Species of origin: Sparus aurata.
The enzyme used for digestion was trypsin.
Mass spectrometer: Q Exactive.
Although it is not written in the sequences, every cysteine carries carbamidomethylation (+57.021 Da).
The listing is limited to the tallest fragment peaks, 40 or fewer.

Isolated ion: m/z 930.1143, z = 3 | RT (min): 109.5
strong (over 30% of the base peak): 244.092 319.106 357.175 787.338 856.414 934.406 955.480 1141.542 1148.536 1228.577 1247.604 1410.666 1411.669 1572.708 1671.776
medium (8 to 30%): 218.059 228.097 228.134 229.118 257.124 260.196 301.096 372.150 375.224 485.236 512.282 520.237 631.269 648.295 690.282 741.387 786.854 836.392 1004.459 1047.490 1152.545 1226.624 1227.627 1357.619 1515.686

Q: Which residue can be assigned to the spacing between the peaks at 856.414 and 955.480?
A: The gap comes to 99.066. The residue that fits is valine (V), residue mass 99.068.

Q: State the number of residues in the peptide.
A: 25 amino acid residues.

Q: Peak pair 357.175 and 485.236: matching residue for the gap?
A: A residue mass of 128.059, that of glutamine (Q), matches the observed gap of 128.061.

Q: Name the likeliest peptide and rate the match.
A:
1. IDQQYLNEIVGGTESGEVDTQHDLK (confidence 99%)

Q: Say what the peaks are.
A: internal-LN = 228.13, b2 = 229.12, internal-DQ = 244.09, internal-QQ = 257.12, y2 = 260.20, b3 = 357.18, internal-DQQ = 372.15, y3 = 375.22, b4 = 485.24, y4 = 512.28, internal-YLNE = 520.24, b5-17 = 631.27, b5 = 648.30, y6 = 741.39, y15^2 = 786.85, y16^2 = 836.39, y7 = 856.41, y8 = 955.48, b8 = 1004.46, y10 = 1141.54, y21^2 = 1152.55, y11 = 1228.58, y12 = 1357.62, y14 = 1515.69, y15 = 1572.71, y16 = 1671.78

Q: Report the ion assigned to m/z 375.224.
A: What appears at m/z 375.224 is y3, namely the last 3 residues (DLK), charge 1+.

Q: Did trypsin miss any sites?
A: Zero.

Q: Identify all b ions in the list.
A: b2, b3, b4, b5 and b8.

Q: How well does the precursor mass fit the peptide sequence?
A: m/z calculated: 930.1139. Resulting error: +0.4 ppm.